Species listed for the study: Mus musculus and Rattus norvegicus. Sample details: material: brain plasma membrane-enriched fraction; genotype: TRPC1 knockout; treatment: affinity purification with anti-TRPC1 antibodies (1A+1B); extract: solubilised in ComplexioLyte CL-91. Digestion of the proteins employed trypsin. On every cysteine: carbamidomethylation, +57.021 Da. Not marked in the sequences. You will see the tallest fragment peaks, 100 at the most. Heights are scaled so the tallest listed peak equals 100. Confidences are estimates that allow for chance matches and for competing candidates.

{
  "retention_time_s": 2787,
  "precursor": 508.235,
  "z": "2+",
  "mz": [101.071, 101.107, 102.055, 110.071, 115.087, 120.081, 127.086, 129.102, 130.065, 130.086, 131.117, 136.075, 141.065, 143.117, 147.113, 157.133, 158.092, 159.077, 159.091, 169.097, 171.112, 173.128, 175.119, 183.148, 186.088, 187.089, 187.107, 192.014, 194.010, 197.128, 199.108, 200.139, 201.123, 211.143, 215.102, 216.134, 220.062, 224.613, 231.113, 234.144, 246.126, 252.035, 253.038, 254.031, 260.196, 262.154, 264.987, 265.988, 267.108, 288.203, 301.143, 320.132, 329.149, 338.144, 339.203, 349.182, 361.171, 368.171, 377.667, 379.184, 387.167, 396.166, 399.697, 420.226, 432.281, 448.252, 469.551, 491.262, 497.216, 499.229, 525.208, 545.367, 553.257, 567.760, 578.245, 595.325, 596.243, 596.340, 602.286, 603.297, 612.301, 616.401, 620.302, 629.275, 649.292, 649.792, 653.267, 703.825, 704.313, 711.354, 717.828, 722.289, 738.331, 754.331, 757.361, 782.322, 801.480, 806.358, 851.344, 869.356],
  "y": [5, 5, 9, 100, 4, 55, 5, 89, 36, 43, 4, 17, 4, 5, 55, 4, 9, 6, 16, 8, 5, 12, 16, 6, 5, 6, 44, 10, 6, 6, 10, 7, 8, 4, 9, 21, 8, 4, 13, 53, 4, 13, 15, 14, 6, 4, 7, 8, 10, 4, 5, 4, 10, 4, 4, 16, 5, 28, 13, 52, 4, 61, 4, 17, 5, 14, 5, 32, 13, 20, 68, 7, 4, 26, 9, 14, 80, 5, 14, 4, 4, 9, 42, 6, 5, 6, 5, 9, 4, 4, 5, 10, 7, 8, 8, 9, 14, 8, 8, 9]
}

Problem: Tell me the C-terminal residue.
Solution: Lysine (K).

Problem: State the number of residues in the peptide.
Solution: A total of 8 residues.

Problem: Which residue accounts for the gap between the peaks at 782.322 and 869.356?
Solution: Subtraction gives 87.034, which matches the residue mass of serine (S) (87.032).

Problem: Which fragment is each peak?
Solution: 147.113 = y1, 234.144 = y2, 420.226 = y3, 491.262 = y4, 620.302 = y5, 757.361 = y6, 379.184 = y6^2, 396.166 = b3, 525.208 = b4, 596.243 = b5, 782.322 = b6, 869.356 = b7, 129.102 = y1-18, 130.086 = y1-17, 216.134 = y2-18, 602.286 = y5-18, 851.344 = b7-18, 231.113 = a2, 368.171 = a3, 497.216 = a4, 754.331 = a6, 499.229 = precursor-18^2, 267.108 = HE internal, 320.132 = HEA-18 internal, 338.144 = HEA internal, 387.167 = EAW internal, 101.071 = Imm-Q, 101.107 = Imm-K, 102.055 = Imm-E, 110.071 = Imm-H, 120.081 = Imm-F, 159.091 = Imm-W, 603.297 = y5-18 M+1

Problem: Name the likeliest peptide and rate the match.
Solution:
  (-17.03)-QFHEAWSK: almost certain, 99%

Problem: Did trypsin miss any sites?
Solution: None.

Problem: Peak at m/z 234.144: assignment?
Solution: You are looking at y2 at m/z 234.144, which corresponds to the last 2 residues (SK), charge 1+.

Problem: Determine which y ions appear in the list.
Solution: y1, y2, y3, y4, y5 and y6.

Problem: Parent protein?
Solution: Dystonin (Dst, Q91ZU6, Mus musculus), residues 6530 to 6537 (shared; other genes: 2).